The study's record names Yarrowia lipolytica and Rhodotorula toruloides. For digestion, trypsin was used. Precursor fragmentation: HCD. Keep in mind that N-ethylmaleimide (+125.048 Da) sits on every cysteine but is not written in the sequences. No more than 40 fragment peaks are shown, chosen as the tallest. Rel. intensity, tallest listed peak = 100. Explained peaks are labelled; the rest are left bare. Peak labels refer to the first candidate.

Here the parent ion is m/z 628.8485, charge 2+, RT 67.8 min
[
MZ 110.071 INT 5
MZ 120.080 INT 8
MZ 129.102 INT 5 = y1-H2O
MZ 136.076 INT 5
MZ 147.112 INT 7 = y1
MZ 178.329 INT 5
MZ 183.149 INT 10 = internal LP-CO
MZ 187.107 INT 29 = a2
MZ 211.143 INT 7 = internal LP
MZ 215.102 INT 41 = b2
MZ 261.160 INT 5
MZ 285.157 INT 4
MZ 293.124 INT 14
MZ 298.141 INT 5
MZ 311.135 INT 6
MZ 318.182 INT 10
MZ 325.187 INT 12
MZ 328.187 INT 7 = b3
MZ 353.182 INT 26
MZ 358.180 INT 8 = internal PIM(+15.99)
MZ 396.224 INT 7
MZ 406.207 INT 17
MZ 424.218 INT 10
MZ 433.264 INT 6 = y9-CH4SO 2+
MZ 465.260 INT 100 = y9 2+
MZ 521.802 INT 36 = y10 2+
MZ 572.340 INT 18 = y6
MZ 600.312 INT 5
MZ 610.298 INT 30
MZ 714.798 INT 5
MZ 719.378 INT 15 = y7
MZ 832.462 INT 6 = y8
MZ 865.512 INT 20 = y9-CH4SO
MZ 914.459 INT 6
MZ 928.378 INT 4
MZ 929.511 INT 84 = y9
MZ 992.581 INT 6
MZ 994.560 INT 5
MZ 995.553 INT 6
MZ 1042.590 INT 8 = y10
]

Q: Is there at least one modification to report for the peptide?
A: Yes - oxidation on M6.

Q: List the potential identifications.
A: DVLPIM(+15.99)PLGSAK - almost certain, 99%

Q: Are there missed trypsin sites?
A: The peptide contains none.

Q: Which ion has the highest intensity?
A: At m/z 465.260: y9 2+, corresponding to the last 9 residues (PIMPLGSAK), charge 2+.

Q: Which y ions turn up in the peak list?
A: y1, y6, y7, y8, y9 and y10.